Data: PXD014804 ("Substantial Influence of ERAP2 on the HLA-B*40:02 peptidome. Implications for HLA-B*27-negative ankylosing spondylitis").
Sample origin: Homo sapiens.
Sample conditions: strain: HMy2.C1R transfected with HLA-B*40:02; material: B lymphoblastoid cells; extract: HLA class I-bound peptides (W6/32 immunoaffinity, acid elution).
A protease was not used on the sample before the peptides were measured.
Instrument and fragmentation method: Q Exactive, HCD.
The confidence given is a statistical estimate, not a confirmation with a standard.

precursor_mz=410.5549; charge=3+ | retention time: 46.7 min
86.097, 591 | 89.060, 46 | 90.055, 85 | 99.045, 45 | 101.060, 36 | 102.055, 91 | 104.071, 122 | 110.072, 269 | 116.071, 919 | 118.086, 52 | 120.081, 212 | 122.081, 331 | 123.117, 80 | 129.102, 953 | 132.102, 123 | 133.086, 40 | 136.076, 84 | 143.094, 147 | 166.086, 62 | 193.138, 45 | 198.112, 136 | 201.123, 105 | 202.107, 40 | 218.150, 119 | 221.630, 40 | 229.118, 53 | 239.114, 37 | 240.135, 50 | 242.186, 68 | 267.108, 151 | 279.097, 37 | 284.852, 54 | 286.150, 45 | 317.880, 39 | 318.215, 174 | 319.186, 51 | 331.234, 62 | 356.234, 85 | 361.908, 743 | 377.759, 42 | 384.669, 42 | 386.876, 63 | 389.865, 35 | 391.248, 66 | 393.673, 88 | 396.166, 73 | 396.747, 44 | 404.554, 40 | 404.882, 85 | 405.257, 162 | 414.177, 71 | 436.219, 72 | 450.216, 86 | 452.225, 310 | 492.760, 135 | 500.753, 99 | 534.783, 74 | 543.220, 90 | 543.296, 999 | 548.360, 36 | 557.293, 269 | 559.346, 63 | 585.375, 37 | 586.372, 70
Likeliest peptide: HEFEKDILKA [near certain, 99%]
Calculated monoisotopic mass: 1228.6452 Da
Bond coverage: 8 of 9
Protein match: Cilia- and flagella-associated protein 263 (CFAP263, Q9H0I3)
Residues: 148-157
Observed mass: 1228.643 Da
Residues the ladder does not order: H1-E2
Fragment assignments:
imm L/I: 86.10
y1: 90.06
imm E: 102.06
imm H: 110.07
imm F: 120.08
y2-NH3: 201.12
y2: 218.15
a2: 239.11
b2: 267.11
y3: 331.23
b6-H2O^2: 384.67
b6^2: 393.67
b3-H2O: 396.17
precursor-H2O^3: 404.55
precursor-NH3^3: 404.88
b3: 414.18
b7^2: 450.22
b4: 543.22
y5: 559.35